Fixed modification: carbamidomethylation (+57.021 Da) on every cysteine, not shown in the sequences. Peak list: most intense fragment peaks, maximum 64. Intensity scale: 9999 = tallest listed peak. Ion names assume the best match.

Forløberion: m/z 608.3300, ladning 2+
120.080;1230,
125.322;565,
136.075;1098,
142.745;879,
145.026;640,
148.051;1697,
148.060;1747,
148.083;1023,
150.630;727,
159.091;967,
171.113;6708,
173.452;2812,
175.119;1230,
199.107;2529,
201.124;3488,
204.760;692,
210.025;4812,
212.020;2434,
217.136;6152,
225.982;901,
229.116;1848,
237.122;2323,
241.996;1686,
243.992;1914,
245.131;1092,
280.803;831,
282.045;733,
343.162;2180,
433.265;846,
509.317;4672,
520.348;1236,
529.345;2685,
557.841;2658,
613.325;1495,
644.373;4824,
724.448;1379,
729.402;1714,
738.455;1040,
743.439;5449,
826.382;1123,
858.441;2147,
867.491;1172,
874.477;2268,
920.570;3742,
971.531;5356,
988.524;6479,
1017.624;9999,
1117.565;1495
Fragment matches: 729.402 y6, 858.441 y7, 971.531 y8, 245.131 b2, 217.136 a2, 120.080 imm(F)
Interpretation: MIIENFEALK[+8.0142] [0.50]; none of these [0.50]

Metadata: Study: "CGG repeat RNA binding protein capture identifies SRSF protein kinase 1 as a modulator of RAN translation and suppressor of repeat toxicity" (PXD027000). The analysed material came from Homo sapiens. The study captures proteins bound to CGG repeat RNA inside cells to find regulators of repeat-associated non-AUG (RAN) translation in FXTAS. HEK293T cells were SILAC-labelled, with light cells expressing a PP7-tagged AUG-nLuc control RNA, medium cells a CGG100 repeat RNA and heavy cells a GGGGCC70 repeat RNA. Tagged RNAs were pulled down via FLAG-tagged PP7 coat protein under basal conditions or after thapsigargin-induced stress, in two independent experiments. Conditions of this sample: strain: HEK293T; material: cells; extract: FLAG pull-down of PP7-tagged RNA. The peptides result from digestion with trypsin. Instrument used: Orbitrap Fusion. Fragmentation used: HCD.